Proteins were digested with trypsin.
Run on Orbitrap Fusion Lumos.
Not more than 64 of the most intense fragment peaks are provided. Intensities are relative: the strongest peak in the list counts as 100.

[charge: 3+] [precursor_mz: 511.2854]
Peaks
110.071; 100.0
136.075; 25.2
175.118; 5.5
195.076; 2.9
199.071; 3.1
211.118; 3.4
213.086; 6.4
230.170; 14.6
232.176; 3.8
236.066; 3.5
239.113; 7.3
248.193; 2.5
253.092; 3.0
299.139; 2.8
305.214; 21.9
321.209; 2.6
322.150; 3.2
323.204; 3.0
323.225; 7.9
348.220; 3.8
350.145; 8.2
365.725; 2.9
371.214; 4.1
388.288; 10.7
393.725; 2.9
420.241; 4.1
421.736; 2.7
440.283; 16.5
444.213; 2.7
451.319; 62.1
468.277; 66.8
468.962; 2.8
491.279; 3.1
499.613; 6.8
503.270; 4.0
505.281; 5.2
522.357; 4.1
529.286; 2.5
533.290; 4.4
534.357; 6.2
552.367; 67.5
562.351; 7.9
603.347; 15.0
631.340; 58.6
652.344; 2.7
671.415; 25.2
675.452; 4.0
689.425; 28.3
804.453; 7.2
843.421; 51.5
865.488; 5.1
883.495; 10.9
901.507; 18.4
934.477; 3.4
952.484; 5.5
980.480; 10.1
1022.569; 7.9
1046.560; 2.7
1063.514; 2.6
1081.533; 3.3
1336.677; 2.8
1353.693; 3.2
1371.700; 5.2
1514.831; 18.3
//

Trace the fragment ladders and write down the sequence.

Since the precursor at m/z 511.2854 has charge 3+, its neutral mass is 1530.834 Da.

y ions: C-terminus first, starting mass water plus a proton (19.018):
y1 451.319: +432.301 = K(+304.21)
y2 552.367: +101.048 = T
y3 689.425: +137.058 = H
y4 804.453: +115.028 = D
y5 901.507: +97.054 = P
Difference between MH+ and the last y ion: 630.33 = a mass that would fit Y + Y, after taking off the terminal +304.21

With a proton (1.007) as the starting point, the b ladder from the N-terminus reads:
b1 468.277: +467.270 = Y with the terminal +304.21
b2 631.340: +163.063 = Y
b4 843.421: +212.081 = possibly D + P (order not shown)
b5 980.480: +137.059 = H
b6 1081.533: +101.053 = T
MH+ less water exceeds the last b ion by 432.30, corresponding to K(+304.21)

Spectrum assigned to [+304.2071]-YYPDHTK[+304.2071] (calc. 1530.833 Da).

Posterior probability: 99%
Peak labels: 451.32 y1, 552.37 y2, 689.43 y3, 804.45 y4, 901.51 y5, 468.28 b1, 631.34 b2, 843.42 b4, 980.48 b5, 1081.53 b6, 534.36 y2-H2O, 671.42 y3-H2O, 393.73 y4-H2O^2, 883.50 y5-H2O, 1046.56 y6-H2O, 1063.51 b6-H2O, 440.28 a1, 603.35 a2, 952.48 a5, 505.28 parent-H2O^3, 211.12 int(HT-CO), 213.09 int(PD), 239.11 int(HT), 253.09 int(DH), 350.15 int(PDH), 110.07 Imm-H, 136.08 Imm-Y, 305.21 cleaved tag